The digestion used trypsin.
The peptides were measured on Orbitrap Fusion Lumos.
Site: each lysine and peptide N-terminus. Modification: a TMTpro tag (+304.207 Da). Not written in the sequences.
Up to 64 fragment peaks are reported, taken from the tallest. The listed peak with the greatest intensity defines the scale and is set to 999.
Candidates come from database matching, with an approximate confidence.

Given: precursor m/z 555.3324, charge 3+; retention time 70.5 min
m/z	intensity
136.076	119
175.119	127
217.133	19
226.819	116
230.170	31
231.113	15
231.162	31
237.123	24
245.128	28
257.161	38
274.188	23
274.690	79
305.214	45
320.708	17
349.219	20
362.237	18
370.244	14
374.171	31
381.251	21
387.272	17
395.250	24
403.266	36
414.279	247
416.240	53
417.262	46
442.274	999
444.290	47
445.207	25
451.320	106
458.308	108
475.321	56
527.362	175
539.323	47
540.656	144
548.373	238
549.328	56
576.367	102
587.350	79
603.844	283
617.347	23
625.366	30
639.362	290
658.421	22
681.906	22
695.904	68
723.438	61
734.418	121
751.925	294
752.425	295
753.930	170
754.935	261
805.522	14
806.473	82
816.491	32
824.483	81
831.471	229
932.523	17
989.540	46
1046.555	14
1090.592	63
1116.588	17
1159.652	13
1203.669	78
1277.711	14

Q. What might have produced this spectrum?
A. RITGTPFEALVR (0.99)

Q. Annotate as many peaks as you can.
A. y1 at 175.119; y2 at 274.188; y3 at 387.272; y4 at 458.308; y5 at 587.350; y6 at 734.418; y7 at 831.471; y7^2+ at 416.240; y8 at 932.523; y9 at 989.540; y10 at 1090.592; y11 at 1203.669; b1^2+ at 231.162; b5^2+ at 417.262; b7^2+ at 539.323; b8^2+ at 603.844; b9 at 1277.711; b9^2+ at 639.362; b10^2+ at 695.904; y2-NH3 at 257.161; y3-NH3 at 370.244; b3-NH3 at 658.421; b5-NH3 at 816.491; precursor-H2O^3+ at 549.328; PFE internal at 374.171; PFEA internal at 445.207; tag ion at 305.214
Likely also present: GLTFTYEPK (3+, m/z 555.32): y1 at 451.320; b2 at 475.321; y2 at 548.373; b3 at 576.367; b4 at 723.438; b5 at 824.483; b7 at 1116.588